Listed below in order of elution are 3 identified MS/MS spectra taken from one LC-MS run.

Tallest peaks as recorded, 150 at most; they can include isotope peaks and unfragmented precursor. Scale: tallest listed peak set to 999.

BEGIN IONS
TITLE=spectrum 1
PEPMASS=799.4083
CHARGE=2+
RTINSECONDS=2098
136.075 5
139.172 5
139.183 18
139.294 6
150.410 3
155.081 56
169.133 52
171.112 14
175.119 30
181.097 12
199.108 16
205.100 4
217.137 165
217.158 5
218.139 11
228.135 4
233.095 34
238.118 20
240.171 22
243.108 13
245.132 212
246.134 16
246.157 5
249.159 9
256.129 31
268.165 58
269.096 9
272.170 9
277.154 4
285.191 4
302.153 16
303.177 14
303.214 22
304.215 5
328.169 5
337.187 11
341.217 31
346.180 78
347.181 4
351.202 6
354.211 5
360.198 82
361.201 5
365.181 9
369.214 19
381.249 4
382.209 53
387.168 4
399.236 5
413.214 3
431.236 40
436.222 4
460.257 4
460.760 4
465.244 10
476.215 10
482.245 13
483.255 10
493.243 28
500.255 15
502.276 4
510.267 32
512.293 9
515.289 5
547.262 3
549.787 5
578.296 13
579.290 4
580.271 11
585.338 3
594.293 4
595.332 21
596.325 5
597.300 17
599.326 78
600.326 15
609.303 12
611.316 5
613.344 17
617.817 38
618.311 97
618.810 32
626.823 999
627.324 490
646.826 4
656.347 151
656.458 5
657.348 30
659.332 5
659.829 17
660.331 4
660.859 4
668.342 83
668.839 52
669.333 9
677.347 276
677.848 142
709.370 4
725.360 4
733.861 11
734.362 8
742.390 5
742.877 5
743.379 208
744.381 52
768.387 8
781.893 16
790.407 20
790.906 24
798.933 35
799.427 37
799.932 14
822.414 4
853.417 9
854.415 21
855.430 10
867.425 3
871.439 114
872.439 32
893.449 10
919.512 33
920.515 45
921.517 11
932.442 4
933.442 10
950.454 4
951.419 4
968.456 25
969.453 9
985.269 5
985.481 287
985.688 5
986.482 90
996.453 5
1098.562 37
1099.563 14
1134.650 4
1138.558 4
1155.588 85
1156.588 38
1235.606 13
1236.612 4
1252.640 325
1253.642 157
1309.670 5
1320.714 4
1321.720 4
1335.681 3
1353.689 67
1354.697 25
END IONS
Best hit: IMTPGINQSGPAAGGAR
Match confidence: very high
Other possibilities: -
Theoretical neutral mass: 1596.8042 Da; Species: Paracoccus denitrificans; Order not shown by the fragments: I1-M2
Peak assignments:
155.08	internal PG
171.11	internal GI
175.12	y_1
181.10	internal TP-H2O
199.11	internal TP
205.10	internal MT-CO
217.14	a_2
218.14	a_2 M+1
228.14	internal IN
233.10	internal MT
238.12	internal TPG-H2O
243.11	internal NQ
245.13	b_2
246.13	b_2 M+1
246.16	y_2
256.13	internal TPG
268.17	internal PGI
303.18	y_3
328.17	b_3-H2O
346.18	b_3
347.18	b_3 M+1
360.20	y_4
361.20	y_4 M+1
369.21	internal TPGI
382.21	internal PGIN
387.17	internal MTPG
413.21	internal GINQ
431.24	y_5
436.22	y_10++
482.25	b_5-H2O
493.24	y_11++
500.26	b_5
502.28	y_6
510.27	internal PGINQ
549.79	y_12++
578.30	y_13++
595.33	b_6-H2O
597.30	internal PGINQS
599.33	y_7
600.33	y_7 M+1
617.82	y_14-H2O++
618.31	y_14-NH3++
618.81	y_14-NH3++ M+1
626.82	y_14++
627.32	y_14++ M+1
656.35	y_8
657.35	y_8 M+1
668.34	y_15-H2O++
668.84	y_15-H2O++ M+1
677.35	y_15++
677.85	y_15++ M+1
709.37	b_7-H2O
733.86	y_16-H2O++
734.36	y_16-H2O++ M+1
743.38	y_9
744.38	y_9 M+1
790.41	precursor-H2O++
790.91	precursor-H2O++ M+1
854.42	y_10-NH3
871.44	y_10
872.44	y_10 M+1
968.46	y_11-NH3
969.45	y_11-NH3 M+1
985.48	y_11
986.48	y_11 M+1
1098.56	y_12
1099.56	y_12 M+1
1138.56	y_13-NH3
1155.59	y_13
1156.59	y_13 M+1
1235.61	y_14-NH3
1236.61	y_14-NH3 M+1
1252.64	y_14
1253.64	y_14 M+1
1335.68	y_15-H2O
1353.69	y_15
1354.70	y_15 M+1

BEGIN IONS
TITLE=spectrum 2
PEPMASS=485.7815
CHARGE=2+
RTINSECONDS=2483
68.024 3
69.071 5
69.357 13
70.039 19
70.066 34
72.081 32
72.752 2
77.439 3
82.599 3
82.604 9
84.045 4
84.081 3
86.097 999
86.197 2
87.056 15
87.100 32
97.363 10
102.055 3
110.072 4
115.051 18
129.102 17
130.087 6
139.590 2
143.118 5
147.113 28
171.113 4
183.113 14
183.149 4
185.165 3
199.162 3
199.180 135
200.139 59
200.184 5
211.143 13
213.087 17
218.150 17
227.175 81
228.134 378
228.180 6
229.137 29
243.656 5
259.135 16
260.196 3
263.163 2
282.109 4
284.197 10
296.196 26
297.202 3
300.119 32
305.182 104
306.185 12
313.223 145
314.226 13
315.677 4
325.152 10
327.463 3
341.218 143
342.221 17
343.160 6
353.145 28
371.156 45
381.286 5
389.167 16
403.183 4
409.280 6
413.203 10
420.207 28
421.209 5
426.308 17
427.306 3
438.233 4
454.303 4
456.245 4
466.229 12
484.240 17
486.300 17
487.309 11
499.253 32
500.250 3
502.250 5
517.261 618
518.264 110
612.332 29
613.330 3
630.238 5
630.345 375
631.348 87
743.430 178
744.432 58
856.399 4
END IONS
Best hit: GGLIIPDSAK
Match confidence: very high
Other possibilities: -
Theoretical neutral mass: 969.5495 Da; Species: Paracoccus denitrificans; Order not shown by the fragments: none
Peak assignments:
70.07	imm. P
84.08	imm. K-NH3
86.10	imm. L/I
87.06	a_2
87.10	imm. L/I M+1
115.05	b_2
129.10	y_1-H2O
130.09	y_1-NH3
143.12	internal GL-CO
147.11	y_1
171.11	internal GL
183.15	internal IP-CO
199.18	internal LI-CO
200.14	a_3
200.18	internal LI-CO M+1
211.14	internal IP
213.09	internal PD
218.15	y_2
227.18	internal LI
228.13	b_3
228.18	internal LI M+1
229.14	b_3 M+1
259.14	y_5++
282.11	internal PDS-H2O
284.20	internal GLI
300.12	internal PDS
305.18	y_3
306.19	y_3 M+1
313.22	a_4
314.23	a_4 M+1
315.68	y_6++
341.22	b_4
342.22	b_4 M+1
371.16	internal PDSA
403.18	y_4-NH3
413.20	internal IPDS
420.21	y_4
421.21	y_4 M+1
426.31	a_5
454.30	b_5
499.25	y_5-H2O
517.26	y_5
518.26	y_5 M+1
612.33	y_6-H2O
613.33	y_6-H2O M+1
630.35	y_6
631.35	y_6 M+1
743.43	y_7
744.43	y_7 M+1

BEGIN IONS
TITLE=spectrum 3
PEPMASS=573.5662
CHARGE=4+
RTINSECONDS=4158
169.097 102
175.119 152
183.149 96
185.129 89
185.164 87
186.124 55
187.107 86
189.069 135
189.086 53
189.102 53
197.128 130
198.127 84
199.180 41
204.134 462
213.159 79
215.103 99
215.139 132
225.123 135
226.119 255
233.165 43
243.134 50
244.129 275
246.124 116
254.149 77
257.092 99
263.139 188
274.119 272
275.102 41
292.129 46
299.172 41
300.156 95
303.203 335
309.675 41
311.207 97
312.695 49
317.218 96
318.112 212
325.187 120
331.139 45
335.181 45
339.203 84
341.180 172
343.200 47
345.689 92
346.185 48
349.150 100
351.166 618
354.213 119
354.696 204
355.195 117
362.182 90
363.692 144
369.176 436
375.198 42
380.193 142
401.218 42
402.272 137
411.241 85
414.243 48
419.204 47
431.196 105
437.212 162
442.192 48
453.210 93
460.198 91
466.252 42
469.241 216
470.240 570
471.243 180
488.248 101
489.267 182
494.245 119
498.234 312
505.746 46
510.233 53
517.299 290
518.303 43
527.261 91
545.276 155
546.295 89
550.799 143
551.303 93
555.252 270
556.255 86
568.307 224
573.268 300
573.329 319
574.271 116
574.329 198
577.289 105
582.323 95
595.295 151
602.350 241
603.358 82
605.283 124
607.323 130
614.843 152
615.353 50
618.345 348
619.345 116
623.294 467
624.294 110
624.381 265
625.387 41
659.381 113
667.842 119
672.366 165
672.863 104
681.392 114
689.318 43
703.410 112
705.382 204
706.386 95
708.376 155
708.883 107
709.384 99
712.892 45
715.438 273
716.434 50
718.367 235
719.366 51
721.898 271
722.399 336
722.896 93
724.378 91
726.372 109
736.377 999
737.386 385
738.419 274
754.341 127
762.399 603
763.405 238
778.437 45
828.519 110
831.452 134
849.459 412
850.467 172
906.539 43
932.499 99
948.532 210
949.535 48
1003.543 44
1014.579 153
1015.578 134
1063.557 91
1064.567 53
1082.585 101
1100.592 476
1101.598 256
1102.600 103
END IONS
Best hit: EIHGWLIVDKPAGIGSTDVVGK
Match confidence: very high
Other possibilities: -
Theoretical neutral mass: 2290.2321 Da; Species: Paracoccus denitrificans; Order not shown by the fragments: E1-I2, G13-I14, G21-K22
Peak assignments:
186.12	y_2-H2O
187.11	y_2-NH3
204.13	y_2
215.14	a_2
225.12	b_2-H2O
226.12	internal PAG
243.13	b_2
299.17	internal AGIG
303.20	y_3
309.68	y_6++
339.20	internal PAGI
341.18	internal DKP
343.20	internal VDK
354.21	internal KPAG
362.18	b_3-H2O
380.19	b_3
402.27	y_4
419.20	b_4-H2O
437.21	b_4
517.30	y_5
518.30	y_5 M+1
550.80	y_12++
551.30	y_12++ M+1
595.30	a_5
605.28	b_5-H2O
614.84	y_13++
618.35	y_6
619.35	y_6 M+1
623.29	b_5
624.29	b_5 M+1
672.37	y_14++
672.86	y_14++ M+1
705.38	y_7
706.39	y_7 M+1
712.89	y_15-H2O++
718.37	b_6-H2O
719.37	b_6-H2O M+1
721.90	y_15++
722.40	y_15++ M+1
722.90	y_15++ M+2
736.38	b_6
737.39	b_6 M+1
762.40	y_8
763.41	y_8 M+1
778.44	y_16++
831.45	b_7-H2O
849.46	b_7
850.47	b_7 M+1
932.50	y_10
948.53	b_8
949.54	b_8 M+1
1003.54	y_11
1063.56	b_9
1064.57	b_9 M+1
1082.59	y_12-H2O
1100.59	y_12
1101.60	y_12 M+1
1102.60	y_12 M+2

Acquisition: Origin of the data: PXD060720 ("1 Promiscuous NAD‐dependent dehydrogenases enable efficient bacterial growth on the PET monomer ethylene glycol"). This one is from Paracoccus denitrificans SD1. Sample conditions: material: cells. The peptides result from digestion with trypsin. Instrument: Orbitrap Exploris 480 (fragmentation by HCD).